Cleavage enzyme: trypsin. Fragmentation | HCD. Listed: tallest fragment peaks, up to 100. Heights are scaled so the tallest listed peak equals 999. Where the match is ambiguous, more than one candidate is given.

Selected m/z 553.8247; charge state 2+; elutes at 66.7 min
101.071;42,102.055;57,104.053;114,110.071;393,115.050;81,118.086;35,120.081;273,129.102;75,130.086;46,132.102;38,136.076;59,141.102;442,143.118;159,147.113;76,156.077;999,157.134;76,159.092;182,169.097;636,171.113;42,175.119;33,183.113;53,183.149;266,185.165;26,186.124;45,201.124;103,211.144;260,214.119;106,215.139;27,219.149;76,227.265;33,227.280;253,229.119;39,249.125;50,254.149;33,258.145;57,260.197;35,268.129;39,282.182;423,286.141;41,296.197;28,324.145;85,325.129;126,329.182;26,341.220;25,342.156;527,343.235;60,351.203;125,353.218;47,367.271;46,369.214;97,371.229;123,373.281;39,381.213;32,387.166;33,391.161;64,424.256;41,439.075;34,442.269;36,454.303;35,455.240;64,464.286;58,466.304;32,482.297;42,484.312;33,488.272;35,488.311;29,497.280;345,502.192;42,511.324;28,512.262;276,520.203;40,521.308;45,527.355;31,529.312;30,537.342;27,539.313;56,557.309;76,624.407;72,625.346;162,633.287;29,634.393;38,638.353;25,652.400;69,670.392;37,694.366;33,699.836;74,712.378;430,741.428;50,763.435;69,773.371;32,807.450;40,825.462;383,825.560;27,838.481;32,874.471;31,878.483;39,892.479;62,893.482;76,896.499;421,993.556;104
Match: LPALSLGLWH
Assignment confidence: medium
Alternatives: LPAISLGLWH, very low
Fragment annotation under the best match: y1 at 156.077 | y2 at 342.156 | y3 at 455.240 | y4 at 512.262 | y5 at 625.346 | y6 at 712.378 | y7 at 825.462 | y8 at 896.499 | y9 at 993.556 | y9²⁺ at 497.280 | b2 at 211.144 | b3 at 282.182 | b5 at 482.297 | b7 at 652.400 | y2-H2O at 324.145 | y6-H2O at 694.366 | y7-H2O at 807.450 | y8-H2O at 878.483 | y9-H2O²⁺ at 488.272 | b5-H2O at 464.286 | b7-H2O at 634.393 | a2 at 183.149 | a5 at 454.303 | a7 at 624.407 | int. PA-CO at 141.102 | int. LG-CO at 143.118 | int. PA at 169.097 | int. LG at 171.113 | int. LS-H2O at 183.113 | int. LS at 201.124 | int. SLG at 258.145 | int. PALS at 369.214 | int. LSLG at 371.229 | Imm-H at 110.071 | Imm-W at 159.092